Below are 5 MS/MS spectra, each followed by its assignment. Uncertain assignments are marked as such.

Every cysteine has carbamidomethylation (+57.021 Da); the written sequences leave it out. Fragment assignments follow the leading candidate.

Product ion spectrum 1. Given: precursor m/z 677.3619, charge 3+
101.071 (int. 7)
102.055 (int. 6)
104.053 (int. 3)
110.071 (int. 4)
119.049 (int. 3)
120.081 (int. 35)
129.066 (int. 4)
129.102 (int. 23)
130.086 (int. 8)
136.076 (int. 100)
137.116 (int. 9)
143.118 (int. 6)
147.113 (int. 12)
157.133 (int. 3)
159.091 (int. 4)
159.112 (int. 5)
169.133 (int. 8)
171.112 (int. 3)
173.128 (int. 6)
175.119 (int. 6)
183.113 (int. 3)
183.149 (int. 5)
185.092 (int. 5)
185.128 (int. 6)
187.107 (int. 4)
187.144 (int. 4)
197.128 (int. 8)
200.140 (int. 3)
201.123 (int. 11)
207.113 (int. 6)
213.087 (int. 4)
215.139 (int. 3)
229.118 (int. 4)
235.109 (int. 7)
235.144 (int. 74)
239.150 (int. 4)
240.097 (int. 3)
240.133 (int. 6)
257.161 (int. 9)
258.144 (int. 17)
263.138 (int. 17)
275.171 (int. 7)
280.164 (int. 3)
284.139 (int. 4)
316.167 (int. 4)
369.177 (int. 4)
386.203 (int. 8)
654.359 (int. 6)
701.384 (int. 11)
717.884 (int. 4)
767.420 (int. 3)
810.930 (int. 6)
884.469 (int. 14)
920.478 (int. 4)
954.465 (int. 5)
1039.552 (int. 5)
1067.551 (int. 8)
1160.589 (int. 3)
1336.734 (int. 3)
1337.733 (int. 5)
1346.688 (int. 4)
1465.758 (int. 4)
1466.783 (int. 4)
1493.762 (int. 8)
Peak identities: 101.07 [Q immonium]; 102.06 [E immonium]; 120.08 [F immonium]; 129.10 [y1-H2O]; 130.09 [y1-NH3]; 136.08 [Y immonium]; 147.11 [y1]; 159.11 [int SV-CO]; 173.13 [int SL-CO]; 183.11 [int SL-H2O]; 185.09 [int PS]; 187.11 [int SV]; 201.12 [int SL]; 207.11 [int FS-CO]; 235.11 [int FS]; 235.14 [a2]; 257.16 [y2-H2O]; 258.14 [y2-NH3]; 263.14 [b2]; 275.17 [y2]; 386.20 [y3-H2O]; 701.38 [y6]; 717.88 [y12++]; 767.42 [y13++]; 810.93 [y14++]; 884.47 [y15++]
Leading candidate: YVFSVSTFRELPSLEQK (90%)
Monoisotopic mass: 2029.0520 Da; Bonds covered: 7 of 16; Source protein: Collagen alpha-3(VI) chain (COL6A3, P12111); Residues: 1387-1403

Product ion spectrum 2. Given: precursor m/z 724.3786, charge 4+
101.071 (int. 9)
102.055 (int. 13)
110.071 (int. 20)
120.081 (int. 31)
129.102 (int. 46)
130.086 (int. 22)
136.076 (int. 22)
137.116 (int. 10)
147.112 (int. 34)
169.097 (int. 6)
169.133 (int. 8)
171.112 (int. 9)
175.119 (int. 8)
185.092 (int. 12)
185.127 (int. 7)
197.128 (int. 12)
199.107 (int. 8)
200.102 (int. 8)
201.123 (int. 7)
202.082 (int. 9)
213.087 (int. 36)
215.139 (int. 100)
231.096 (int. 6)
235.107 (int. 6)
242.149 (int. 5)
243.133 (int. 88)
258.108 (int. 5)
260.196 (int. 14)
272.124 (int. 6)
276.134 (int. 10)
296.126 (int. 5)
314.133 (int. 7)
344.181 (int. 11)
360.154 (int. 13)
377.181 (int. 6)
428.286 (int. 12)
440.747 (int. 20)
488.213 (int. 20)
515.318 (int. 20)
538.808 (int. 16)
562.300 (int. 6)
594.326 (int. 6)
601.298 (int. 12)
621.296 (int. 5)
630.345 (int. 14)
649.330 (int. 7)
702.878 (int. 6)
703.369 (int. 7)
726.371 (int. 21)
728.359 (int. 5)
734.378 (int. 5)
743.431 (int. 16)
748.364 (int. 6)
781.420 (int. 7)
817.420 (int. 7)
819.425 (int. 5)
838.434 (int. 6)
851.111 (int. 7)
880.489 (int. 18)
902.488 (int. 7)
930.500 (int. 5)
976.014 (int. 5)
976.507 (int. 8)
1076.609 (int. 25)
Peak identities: 101.07 [Q immonium]; 102.06 [E immonium]; 110.07 [H immonium]; 120.08 [F immonium]; 129.10 [y1-H2O]; 130.09 [y1-NH3]; 147.11 [y1]; 169.10 [int PA]; 169.13 [int PV-CO]; 171.11 [int VA]; 185.09 [int SP]; 185.13 [int AI]; 197.13 [int PV]; 199.11 [int TP]; 200.10 [int AQ]; 213.09 [int PD]; 215.14 [a2]; 231.10 [int ET]; 242.15 [int QL]; 243.13 [b2]; 258.11 [int QE]; 260.20 [y2]; 272.12 [int N[+0.9840]GV]; 276.13 [int FQ]; 296.13 [int TPD-H2O]; 314.13 [int TPD]; 344.18 [b3]; 360.15 [int PDF]; 428.29 [y4]; 440.75 [y8++]; 488.21 [int PDFQ]; 515.32 [y5]; 538.81 [y10++]; 562.30 [int PVHLD]; 594.33 [y11-H2O++]; 601.30 [int PDFQL]; 630.35 [y6]; 649.33 [int PVHLDS]; 702.88 [y13++]; 743.43 [y7]; 748.36 [int PDFQLF]; 838.43 [y16++]; 851.11 [y23+++]; 880.49 [y8]; 902.49 [y17++]; 976.01 [y18++]; 1076.61 [y10]
Leading candidate: LETPDFQLFKN[+0.9840]GVAQEPVHLDSPAIK (65%); LETPDFQLFKNGVAQ[+0.9840]EPVHLDSPAIK (30%)
Same sequence; the site is what is uncertain.
Source protein: Alpha-1B-glycoprotein (A1BG, P04217); Residues: 53-78

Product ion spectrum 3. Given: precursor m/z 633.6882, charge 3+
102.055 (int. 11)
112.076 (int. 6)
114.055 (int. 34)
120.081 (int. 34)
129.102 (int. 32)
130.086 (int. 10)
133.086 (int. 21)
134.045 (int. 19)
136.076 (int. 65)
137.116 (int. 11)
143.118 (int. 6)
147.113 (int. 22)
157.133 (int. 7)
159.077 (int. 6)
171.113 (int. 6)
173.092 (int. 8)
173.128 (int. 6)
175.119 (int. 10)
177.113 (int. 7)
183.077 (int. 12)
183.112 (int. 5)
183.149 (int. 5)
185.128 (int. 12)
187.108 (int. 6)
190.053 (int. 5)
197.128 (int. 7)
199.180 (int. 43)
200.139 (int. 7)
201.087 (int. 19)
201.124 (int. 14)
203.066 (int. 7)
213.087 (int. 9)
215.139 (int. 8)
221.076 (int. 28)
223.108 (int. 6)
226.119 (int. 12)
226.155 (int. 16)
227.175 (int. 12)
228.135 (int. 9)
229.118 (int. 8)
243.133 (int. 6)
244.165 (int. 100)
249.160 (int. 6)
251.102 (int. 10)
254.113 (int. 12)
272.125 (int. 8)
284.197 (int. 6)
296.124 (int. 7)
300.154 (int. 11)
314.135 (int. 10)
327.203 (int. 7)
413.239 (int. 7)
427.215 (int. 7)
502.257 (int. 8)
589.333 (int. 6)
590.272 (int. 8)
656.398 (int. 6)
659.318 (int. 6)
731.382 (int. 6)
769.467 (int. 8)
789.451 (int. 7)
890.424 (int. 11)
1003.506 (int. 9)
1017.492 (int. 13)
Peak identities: 114.06 [b1]; 129.10 [y1-H2O]; 130.09 [y1-NH3]; 147.11 [y1]; 173.09 [a2]; 183.08 [b2-H2O]; 201.09 [b2]; 226.16 [y2-H2O]; 244.17 [y2]; 254.11 [b3-H2O]; 272.13 [b3]; 300.15 [int LAD]; 413.24 [int DILA]; 656.40 [y6]; 1017.49 [b10]
Leading candidate: [+42.0106]-ASASSTNLKDILADLIPK (90%)
Monoisotopic mass: 1898.0361 Da; Bonds covered: 7 of 17; Source protein: Citrate synthase, mitochondrial (CS, O75390); Residues: 26-43

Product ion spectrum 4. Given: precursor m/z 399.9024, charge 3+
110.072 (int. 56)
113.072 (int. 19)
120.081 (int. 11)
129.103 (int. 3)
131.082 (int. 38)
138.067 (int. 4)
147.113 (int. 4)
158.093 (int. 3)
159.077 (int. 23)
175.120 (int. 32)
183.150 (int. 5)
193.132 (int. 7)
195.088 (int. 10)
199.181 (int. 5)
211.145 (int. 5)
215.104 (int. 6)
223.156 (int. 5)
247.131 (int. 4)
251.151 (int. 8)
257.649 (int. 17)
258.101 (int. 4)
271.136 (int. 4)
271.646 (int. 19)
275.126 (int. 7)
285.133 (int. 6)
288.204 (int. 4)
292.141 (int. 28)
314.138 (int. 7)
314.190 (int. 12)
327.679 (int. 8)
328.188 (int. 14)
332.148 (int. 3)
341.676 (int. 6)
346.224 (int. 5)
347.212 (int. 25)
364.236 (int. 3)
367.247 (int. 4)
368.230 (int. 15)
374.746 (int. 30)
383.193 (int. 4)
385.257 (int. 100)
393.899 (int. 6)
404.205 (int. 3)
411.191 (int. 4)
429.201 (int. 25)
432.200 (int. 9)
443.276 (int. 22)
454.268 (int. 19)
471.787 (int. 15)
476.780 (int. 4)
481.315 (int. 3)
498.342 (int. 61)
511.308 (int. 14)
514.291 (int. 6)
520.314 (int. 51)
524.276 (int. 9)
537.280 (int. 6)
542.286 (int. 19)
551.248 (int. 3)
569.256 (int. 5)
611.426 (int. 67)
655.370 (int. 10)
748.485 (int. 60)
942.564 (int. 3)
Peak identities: 110.07 [H immonium]; 131.08 [a2]; 158.09 [y1-NH3]; 159.08 [b2]; 175.12 [y1]; 183.15 [int LP-CO]; 193.13 [y3++]; 195.09 [int GH]; 211.15 [int LP]; 223.16 [int HL-CO]; 247.13 [int HH-CO]; 251.15 [int HL]; 275.13 [int HH]; 285.13 [b6-H2O++]; 288.20 [y2]; 292.14 [int PGH]; 332.15 [int GHH]; 341.68 [b7-H2O++]; 347.21 [y9+++]; 364.24 [int HLL]; 367.25 [y3-H2O]; 368.23 [y3-NH3]; 374.75 [y6++]; 385.26 [y3]; 393.90 [p-H2O+++]; 429.20 [int PGHH]; 432.20 [b5-H2O]; 443.28 [y7++]; 471.79 [y8++]; 481.32 [y4-NH3]; 498.34 [y4]; 520.31 [y9++]; 542.29 [int PGHHL]; 569.26 [b6-H2O]; 611.43 [y5]; 655.37 [int PGHHLL]; 748.49 [y6]; 942.56 [y8]
Leading candidate: GTPGHHLLPLR (99%)
Monoisotopic mass: 1196.6778 Da; Bonds covered: 9 of 10; Source protein: Sphingosine 1-phosphate receptor 2 (S1PR2, O95136); Residues: 319-329

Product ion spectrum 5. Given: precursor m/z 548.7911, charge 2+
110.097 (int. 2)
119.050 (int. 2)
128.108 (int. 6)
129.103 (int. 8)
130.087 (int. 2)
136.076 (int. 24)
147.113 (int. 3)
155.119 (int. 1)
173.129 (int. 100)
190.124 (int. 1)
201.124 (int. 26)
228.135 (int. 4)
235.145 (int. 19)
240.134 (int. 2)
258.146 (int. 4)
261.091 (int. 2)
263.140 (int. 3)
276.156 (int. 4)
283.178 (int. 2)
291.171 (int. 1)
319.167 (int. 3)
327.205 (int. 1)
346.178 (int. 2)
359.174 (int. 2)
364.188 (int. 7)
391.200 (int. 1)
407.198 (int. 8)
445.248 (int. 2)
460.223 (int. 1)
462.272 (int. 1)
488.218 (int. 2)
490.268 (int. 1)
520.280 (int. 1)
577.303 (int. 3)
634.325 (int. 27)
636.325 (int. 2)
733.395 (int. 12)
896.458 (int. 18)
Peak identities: 129.10 [y1-H2O]; 130.09 [y1-NH3]; 136.08 [Y immonium]; 147.11 [y1]; 173.13 [a2]; 201.12 [b2]; 228.14 [int GGL]; 235.15 [int VY-CO]; 258.15 [y2-H2O]; 261.09 [int ME]; 263.14 [int VY]; 276.16 [y2]; 327.21 [int VGGL]; 346.18 [b3-H2O]; 359.17 [int GGLM]; 364.19 [b3]; 407.20 [y3]; 445.25 [b4-H2O]; 520.28 [b5]; 577.30 [b6]; 634.33 [y6]; 733.40 [y7]; 896.46 [y8]
Leading candidate: TVYVGGLMEK (99%)
Monoisotopic mass: 1095.5634 Da; Bonds covered: 8 of 9; Source protein: UDP-glucuronosyltransferase 3A2 (UGT3A2, Q3SY77); Residues: 265-274

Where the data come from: The sample originates from Homo sapiens. The technique used to fragment the peptides was HCD.